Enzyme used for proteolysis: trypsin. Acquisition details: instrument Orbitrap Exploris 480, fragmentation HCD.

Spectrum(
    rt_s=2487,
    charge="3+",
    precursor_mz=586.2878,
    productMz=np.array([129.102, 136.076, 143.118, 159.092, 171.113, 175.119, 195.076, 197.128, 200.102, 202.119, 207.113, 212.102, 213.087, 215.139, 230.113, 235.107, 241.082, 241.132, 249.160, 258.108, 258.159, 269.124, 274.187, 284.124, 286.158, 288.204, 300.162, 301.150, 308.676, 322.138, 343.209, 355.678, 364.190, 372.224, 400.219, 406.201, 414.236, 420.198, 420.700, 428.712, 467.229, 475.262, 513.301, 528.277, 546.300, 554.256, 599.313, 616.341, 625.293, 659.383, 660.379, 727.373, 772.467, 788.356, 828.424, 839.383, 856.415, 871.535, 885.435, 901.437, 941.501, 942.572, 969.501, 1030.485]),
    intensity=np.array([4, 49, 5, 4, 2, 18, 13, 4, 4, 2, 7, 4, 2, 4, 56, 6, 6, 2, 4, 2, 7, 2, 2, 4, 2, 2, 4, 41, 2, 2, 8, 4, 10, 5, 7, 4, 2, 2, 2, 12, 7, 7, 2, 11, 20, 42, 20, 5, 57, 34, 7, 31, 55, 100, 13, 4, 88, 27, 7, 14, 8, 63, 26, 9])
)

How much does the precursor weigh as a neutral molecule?
1755.842 Da, where the mass equals 3 times (m/z − 1.00728).

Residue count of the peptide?
Length: 14 residues.

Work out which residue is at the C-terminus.
Arginine, written R.

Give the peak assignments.
y_1 (175.119), y_3 (467.229), y_4 (554.256), y_5 (625.293), y_6 (788.356), y_7 (901.437), y_8 (1030.485), b_4 (528.277), b_5 (599.313), b_5 2+ (300.162), b_6 (727.373), b_6 2+ (364.190), b_7 (856.415), b_7 2+ (428.712), b_8 (969.501), b_6-NH3 2+ (355.678), b_7-NH3 (839.383), b_7-NH3 2+ (420.198), a_7 (828.424), a_8 (941.501), int. AQ (200.102), int. YA-CO (207.113), int. QE-CO (230.113), int. YA (235.107), int. QE (258.108), int. YAS (322.138), imm. Y (136.076)

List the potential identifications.
LREEAQEIYASYER (99%)

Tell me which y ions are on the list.
y1, y3, y4, y5, y6, y7 and y8.

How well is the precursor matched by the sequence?
Computed m/z 586.2882, giving -0.7 ppm error.